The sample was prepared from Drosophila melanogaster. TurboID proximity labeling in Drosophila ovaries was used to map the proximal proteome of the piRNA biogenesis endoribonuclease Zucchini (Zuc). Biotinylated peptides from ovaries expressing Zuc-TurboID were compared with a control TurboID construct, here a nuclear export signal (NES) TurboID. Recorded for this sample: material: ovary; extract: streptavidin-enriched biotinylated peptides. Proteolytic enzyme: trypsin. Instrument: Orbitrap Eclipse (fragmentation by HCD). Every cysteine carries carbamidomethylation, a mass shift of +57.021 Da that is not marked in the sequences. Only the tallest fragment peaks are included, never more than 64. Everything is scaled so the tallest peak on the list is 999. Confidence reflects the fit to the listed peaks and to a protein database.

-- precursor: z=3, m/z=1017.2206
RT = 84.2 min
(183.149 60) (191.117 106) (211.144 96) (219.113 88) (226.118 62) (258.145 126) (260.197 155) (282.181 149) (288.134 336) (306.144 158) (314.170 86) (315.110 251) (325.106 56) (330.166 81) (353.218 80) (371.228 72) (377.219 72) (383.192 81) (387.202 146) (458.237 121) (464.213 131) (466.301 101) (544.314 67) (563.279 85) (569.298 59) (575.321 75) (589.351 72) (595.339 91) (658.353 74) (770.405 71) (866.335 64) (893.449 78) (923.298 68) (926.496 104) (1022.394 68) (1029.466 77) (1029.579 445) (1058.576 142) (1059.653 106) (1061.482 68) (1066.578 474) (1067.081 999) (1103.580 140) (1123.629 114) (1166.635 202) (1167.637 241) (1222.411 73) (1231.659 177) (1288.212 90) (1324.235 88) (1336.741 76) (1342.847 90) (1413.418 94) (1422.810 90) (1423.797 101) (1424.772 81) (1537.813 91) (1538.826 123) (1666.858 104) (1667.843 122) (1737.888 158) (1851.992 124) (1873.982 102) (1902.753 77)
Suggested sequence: AFSVALESIPLALAENSGLHPIETLSELK
Confidence: 0.90
Lower-ranked matches: none close
Modifications: none
Elemental formula: C138H225N33O44
Calculated mass: 3048.6383 Da
Mass error: +0.5 ppm
Intensity explained: 57%
Observed mass: 3048.640 Da
Stretches of unproven order: A1-F2, V4-I9, P10-L13, N16-S17, G18-L19, P21-T24, L25-E27, L28-K29
Peak annotations:
(183.149 60)[?] (191.117 106)[a2+] (211.144 96)[?] (219.113 88)[b2+] (226.118 62)[?] (258.145 126)[internal SVA] (260.197 155)[y2+] (282.181 149)[internal PLA] (288.134 336)[b3-H2O+] (306.144 158)[b3+] (314.170 86)[internal ALE] (315.110 251)[?] (325.106 56)[?] (330.166 81)[internal LES] (353.218 80)[?] (371.228 72)[y3-H2O+] (377.219 72)[?] (383.192 81)[?] (387.202 146)[b4-H2O+] (458.237 121)[b5-H2O+] (464.213 131)[?] (466.301 101)[internal PLALA] (544.314 67)[?] (563.279 85)[?] (569.298 59)[?] (575.321 75)[?] (589.351 72)[y5+] (595.339 91)[internal PLALAE] (658.353 74)[?] (770.405 71)[?] (866.335 64)[?] (893.449 78)[?] (923.298 68)[?] (926.496 104)[?] (1022.394 68)[?] (1029.466 77)[?] (1029.579 445)[y9+] (1058.576 142)[?] (1059.653 106)[?] (1061.482 68)[?] (1066.578 474)[y20++] (1067.081 999)[y20++ 13C] (1103.580 140)[?] (1123.629 114)[?] (1166.635 202)[y10+] (1167.637 241)[y10+ 13C] (1222.411 73)[?] (1231.659 177)[?] (1288.212 90)[?] (1324.235 88)[?] (1336.741 76)[y12+] (1342.847 90)[?] (1413.418 94)[?] (1422.810 90)[?] (1423.797 101)[?] (1424.772 81)[?] (1537.813 91)[y14+] (1538.826 123)[y14+ 13C] (1666.858 104)[y15+] (1667.843 122)[?] (1737.888 158)[y16+] (1851.992 124)[?] (1873.982 102)[?] (1902.753 77)[?]